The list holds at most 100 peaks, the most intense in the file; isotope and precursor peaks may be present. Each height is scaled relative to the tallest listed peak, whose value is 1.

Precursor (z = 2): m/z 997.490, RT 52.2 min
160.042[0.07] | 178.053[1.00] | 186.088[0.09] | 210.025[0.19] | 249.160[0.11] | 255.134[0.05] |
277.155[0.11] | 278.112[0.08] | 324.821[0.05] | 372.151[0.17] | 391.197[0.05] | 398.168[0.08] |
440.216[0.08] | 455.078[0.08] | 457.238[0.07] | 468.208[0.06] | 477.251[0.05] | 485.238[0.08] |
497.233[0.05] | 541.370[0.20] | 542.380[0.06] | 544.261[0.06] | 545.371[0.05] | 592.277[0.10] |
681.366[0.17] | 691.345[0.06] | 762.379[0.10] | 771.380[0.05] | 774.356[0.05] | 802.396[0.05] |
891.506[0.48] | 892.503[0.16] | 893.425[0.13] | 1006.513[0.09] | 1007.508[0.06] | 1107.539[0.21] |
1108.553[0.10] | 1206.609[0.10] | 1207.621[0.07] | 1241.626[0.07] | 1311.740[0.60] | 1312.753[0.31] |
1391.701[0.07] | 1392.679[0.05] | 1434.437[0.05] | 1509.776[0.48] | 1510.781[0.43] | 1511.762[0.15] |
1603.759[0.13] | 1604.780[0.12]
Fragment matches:
1107.539  y10
893.425  y8
1603.759  y15
249.160  a2
277.155  b2
762.379  y7
1206.609  y11
592.277  y5
1006.513  y9
398.168  int. PDGQ
1391.701  y13
1207.621  y11 isotope
1007.508  y9 isotope
691.345  y6
477.251  y4
391.197  b3
497.233  int. PDGQV
802.396  y15 2+
Leading candidate: IYNPDGQVTIMAVDC(cam)GLK [0.99]
Mods: carbamidomethylation on C15
Explained intensity: 22%
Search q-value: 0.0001
Measured neutral mass: 1992.965 Da
Order taken from the database: I1-Y2, P4-D5, G6-Q7, C15-K18
Further peaks fit a co-eluting peptide: ADANIPTAFSDPLPGPSAPR (2+, m/z 997.50): b4 372.151, b5 485.238, y7 681.366, y9 891.506, y15 1509.776

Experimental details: Proteolysis was carried out with trypsin. Instrument: Q Exactive (fragmentation by HCD).